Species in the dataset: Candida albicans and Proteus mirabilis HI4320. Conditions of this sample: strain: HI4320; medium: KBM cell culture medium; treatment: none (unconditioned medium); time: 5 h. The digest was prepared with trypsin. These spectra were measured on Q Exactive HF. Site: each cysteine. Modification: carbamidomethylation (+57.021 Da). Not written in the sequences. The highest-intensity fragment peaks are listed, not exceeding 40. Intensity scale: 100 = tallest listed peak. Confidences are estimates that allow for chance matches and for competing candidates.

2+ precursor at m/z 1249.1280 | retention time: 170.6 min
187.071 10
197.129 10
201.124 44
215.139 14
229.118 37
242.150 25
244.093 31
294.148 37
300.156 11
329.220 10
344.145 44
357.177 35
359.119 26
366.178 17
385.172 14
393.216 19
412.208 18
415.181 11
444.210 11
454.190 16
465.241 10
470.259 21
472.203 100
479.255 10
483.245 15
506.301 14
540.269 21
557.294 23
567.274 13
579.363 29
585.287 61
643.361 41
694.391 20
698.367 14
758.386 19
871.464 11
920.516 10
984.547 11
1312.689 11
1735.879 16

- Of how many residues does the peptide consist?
  Its length is 22 residues.

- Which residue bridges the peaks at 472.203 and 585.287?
  The match is leucine or isoleucine (L/I): gap 113.084, residue mass 113.084.

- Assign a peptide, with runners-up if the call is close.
  DLDAGLLTEEQAQELIDHLVM(ox)K, probability 0.99

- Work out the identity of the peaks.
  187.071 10 DA internal
197.129 10 LT-H2O internal
201.124 44 a2
215.139 14 LT internal
229.118 37 b2
242.150 25 AGL internal
244.093 31 DAG internal
294.148 37 y2
300.156 11 LDA internal
329.220 10 y3-CH4SO
344.145 44 b3
357.177 35 LDAG internal
359.119 26 ?
366.178 17 IDH internal
385.172 14 ?
393.216 19 y3
412.208 18 ?
415.181 11 b4
444.210 11 a5
454.190 16 b5-H2O
465.241 10 DHLV internal
470.259 21 ?
472.203 100 b5
479.255 10 ?
483.245 15 ?
506.301 14 y4
540.269 21 ?
557.294 23 a6
567.274 13 b6-H2O
579.363 29 y5-CH4SO
585.287 61 b6
643.361 41 y5
694.391 20 y6-CH4SO
698.367 14 b7
758.386 19 y6
871.464 11 y7
920.516 10 ?
984.547 11 y8
1312.689 11 y11
1735.879 16 y15-CH4SO

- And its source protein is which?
  Formate acetyltransferase (pflB, B4EV98, Proteus mirabilis), residues 291 to 312.

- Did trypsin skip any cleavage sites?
  No site was missed.

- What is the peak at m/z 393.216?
  The signal at m/z 393.216 corresponds to y3, namely the last 3 residues (VMK), charge 1+.

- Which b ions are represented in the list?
  b2, b3, b4, b5, b6 and b7.